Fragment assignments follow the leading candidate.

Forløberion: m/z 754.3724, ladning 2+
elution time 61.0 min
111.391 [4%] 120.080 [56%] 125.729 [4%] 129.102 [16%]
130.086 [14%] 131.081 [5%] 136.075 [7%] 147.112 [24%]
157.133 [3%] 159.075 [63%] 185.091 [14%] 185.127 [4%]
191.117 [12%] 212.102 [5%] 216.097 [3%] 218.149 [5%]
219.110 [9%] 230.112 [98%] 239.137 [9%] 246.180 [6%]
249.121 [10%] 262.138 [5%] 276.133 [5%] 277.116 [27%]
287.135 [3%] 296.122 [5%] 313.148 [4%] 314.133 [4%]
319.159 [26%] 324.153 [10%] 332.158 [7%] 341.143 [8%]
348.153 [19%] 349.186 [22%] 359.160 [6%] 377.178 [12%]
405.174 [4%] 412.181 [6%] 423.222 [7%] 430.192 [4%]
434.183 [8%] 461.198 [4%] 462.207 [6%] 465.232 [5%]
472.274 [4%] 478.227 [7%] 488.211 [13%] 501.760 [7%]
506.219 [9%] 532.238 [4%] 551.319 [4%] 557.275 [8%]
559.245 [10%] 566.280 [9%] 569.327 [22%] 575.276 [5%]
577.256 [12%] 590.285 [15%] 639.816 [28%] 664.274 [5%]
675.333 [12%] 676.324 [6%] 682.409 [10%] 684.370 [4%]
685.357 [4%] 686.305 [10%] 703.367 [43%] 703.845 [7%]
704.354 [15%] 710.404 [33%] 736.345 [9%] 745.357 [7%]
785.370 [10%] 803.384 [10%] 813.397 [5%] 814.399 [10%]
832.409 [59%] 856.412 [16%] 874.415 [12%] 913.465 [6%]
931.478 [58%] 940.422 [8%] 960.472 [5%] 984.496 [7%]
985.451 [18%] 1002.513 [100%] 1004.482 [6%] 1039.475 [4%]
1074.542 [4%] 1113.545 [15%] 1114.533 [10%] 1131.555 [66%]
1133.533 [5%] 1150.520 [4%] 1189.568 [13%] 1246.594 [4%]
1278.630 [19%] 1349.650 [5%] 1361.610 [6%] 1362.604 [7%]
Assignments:
- y1 +K, 147.112
- y2 +D, 262.138
- y3 +G, 319.159
- y4 +D, 434.183
- y5 +R, 590.285
- y6 +L, 703.367
- y7 +E, 832.409
- y8 +V, 931.478
- y9 +A, 1002.513
- y9++, 501.760
- y10 +E, 1131.555
- y10++, 566.280
- y11 +F, 1278.630
- y11++, 639.816
- y12 +A, 1349.650
- y12++, 675.333
- y13++ +G, 703.845
- b2 +TG, 159.075
- b3 +A, 230.112
- b4 +F, 377.178
- b5 +E, 506.219
- b6 +A, 577.256
- b7 +V, 676.324
- b10 +ELR, 1074.542
- b11 +D, 1189.568
- b12 +G, 1246.594
- b13 +D, 1361.610
- y1-H2O, 129.102
- y1-NH3, 130.086
- y6-H2O, 685.357
- y7-H2O, 814.399
- y8-H2O, 913.465
- y9-H2O, 984.496
- y10-H2O, 1113.545
- y10-NH3, 1114.533
- y10-H2O++, 557.275
- b3-H2O, 212.102
- b5-H2O, 488.211
- b6-H2O, 559.245
- a2, 131.081
- a4, 349.186
- a5, 478.227
- parent-H2O++, 745.357
- internal AF-CO, 191.117
- internal AF, 219.110
- internal FE-CO, 249.121
- internal GAF, 276.133
- internal FE, 277.116
- internal AFE, 348.153
- internal GAFE, 405.174
- Imm-F, 120.080
- b13 isotope, 1362.604
Sequence: TGAFEAVELRDGDK, probability 0.99
Mods: none | Calculated mass: 1506.7314 Da | Precursor error: -0.8 ppm | Share of listed intensity explained: 74% | Observed mass: 1506.730 Da

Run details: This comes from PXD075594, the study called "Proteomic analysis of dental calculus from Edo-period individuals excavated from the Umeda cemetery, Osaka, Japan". Sample conditions: organism: Homo sapiens; material: dental calculus (archaeological). The digestion used trypsin. Tandem mass spectra were obtained on Q Exactive Plus by means of HCD fragmentation.